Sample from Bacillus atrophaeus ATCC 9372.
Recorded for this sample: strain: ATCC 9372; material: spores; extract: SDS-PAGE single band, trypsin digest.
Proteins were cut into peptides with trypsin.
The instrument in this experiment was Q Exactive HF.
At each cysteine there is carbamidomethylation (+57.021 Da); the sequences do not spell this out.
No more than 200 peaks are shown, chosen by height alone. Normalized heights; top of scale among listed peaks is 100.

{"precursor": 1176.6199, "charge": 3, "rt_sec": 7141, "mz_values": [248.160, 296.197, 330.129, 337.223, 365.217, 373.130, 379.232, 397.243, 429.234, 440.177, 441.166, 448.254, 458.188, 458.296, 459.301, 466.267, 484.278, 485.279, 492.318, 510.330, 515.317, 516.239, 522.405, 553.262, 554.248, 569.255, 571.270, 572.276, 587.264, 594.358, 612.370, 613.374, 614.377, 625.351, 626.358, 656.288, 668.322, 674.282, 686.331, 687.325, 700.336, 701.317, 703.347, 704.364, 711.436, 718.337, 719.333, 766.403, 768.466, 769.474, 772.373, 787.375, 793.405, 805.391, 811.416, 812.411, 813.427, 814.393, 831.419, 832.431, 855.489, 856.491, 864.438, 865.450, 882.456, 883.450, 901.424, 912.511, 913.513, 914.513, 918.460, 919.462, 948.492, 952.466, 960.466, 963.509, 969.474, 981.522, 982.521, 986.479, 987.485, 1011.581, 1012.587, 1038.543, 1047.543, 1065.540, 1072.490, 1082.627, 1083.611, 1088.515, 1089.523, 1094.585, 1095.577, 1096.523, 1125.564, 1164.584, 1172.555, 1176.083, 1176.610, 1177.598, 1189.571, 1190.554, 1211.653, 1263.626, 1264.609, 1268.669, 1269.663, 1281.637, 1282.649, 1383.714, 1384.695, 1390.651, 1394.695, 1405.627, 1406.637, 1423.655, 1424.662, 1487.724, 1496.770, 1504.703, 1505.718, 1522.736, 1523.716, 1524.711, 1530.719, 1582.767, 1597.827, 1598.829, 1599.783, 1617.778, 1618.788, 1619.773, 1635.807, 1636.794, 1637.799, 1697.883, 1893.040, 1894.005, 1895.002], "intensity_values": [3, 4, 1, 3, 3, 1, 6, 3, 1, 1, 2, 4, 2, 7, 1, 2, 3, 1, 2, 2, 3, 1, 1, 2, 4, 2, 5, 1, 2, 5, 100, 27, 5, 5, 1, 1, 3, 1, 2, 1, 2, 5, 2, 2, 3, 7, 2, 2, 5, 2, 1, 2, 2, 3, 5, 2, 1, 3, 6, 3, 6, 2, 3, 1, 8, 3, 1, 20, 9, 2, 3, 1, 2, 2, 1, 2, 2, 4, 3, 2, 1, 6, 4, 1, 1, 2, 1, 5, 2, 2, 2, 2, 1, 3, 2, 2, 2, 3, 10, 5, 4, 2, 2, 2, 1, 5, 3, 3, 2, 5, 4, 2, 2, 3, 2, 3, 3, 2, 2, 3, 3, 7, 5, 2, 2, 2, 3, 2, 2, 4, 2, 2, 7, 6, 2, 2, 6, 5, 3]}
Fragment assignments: 248.16 (y2); 296.20 (PVV internal); 330.13 (AEE internal); 365.22 (PGPL internal); 397.24 (PVVT internal); 429.23 (SEVI internal); 440.18 (b4-H2O); 441.17 (b4-NH3); 448.25 (y10-NH3++); 458.19 (b4); 458.30 (y4); 459.30 (y4 isotope); 466.27 (PGPLT internal); 510.33 (PVVTL internal); 515.32 (y5); 553.26 (b5-H2O); 554.25 (b5-NH3); 571.27 (b5); 572.28 (b5 isotope); 594.36 (y6-H2O); 612.37 (y6); 613.37 (y6 isotope); 614.38 (y6 2nd isotope); 625.35 (PVVTLD internal); 626.36 (PVVTLD internal isotope); 700.34 (b6-H2O); 701.32 (b6-NH3); 711.44 (y7); 718.34 (b6); 768.47 (y8); 769.47 (y8 isotope); 814.39 (b7-NH3); 831.42 (b7); 855.49 (y9); 856.49 (y9 isotope); 901.42 (b8-NH3); 912.51 (y10); 913.51 (y10 isotope); 914.51 (y10 2nd isotope); 918.46 (b8); 919.46 (b8 isotope); 1011.58 (y11); 1012.59 (y11 isotope); 1082.63 (y12); 1088.52 (b10-H2O); 1089.52 (b10-H2O isotope); 1176.61 (prec+++); 1189.57 (b11-H2O); 1190.55 (b11-NH3); 1211.65 (y13); 1268.67 (y14); 1269.66 (y14 isotope); 1383.71 (y15); 1405.63 (b13-H2O); 1406.64 (b13-H2O isotope); 1423.66 (b13); 1424.66 (b13 isotope); 1496.77 (y16); 1504.70 (b14-H2O); 1505.72 (b14-H2O isotope); 1522.74 (b14); 1597.83 (y17); 1598.83 (y17 isotope); 1617.78 (b15-H2O); 1618.79 (b15-H2O isotope); 1635.81 (b15); 1893.04 (y20)
Assignment: QAEEIFISSTTSEVIPVVTLDGEAVGSGVPGPLTK
Match probability: 99%
Other contenders: none
Modifications: none | Elemental formula: C156H255N37O55 | Calculated mass: 3526.8294 Da | Explained intensity: 68% | Bond coverage: 23 of 34 | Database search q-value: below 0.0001 | From protein: D-alanine aminotransferase (BATR1942_02460, A0ABN3Z7J8) | Species: Bacillus atrophaeus | Residues whose order the peaks leave open: Q1-E4, S9-E13, P16-V18, P32-L33, T34-K35